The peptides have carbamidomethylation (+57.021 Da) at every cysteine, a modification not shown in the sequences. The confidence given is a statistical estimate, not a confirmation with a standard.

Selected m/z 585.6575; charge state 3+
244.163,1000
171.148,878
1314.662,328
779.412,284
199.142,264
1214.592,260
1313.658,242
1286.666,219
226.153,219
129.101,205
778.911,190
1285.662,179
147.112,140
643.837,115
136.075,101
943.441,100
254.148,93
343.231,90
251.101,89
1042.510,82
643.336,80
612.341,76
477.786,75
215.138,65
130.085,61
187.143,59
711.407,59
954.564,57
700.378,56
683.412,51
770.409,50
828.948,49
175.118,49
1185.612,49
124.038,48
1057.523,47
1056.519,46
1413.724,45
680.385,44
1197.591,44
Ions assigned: {"y1-H2O": 129.101, "y1-NH3": 130.085, "y1": 147.112, "a2": 171.148, "internal-TI-CO": 187.143, "b2": 199.142, "internal-TI": 215.138, "y2-H2O": 226.153, "y2": 244.163, "y3": 343.231, "y8++": 477.786, "y11++": 643.336, "y11++ isotope": 643.837, "y14++": 778.911, "y14++ isotope": 779.412, "y8": 954.564, "y11": 1285.662, "y11 isotope": 1286.666}
Call: VVGTITDDVRVQEVPK - 90%
Modifications: none; Elemental formula: C76H131N21O26; Theoretical neutral mass: 1753.9574 Da; Intensity explained: 68%; Cleavages seen: 6 of 15; Order not shown by the fragments: G3-I5, T6-D8, V9-E13

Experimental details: This sample is of Homo sapiens origin. Conditions of this sample: clinical group: histologically normal; time: fetal; material: liver; extract: basic reversed-phase peptide fractionation; method: basic reversed-phase fractionation, LTQ Orbitrap Elite; fraction: 03. These are HCD spectra.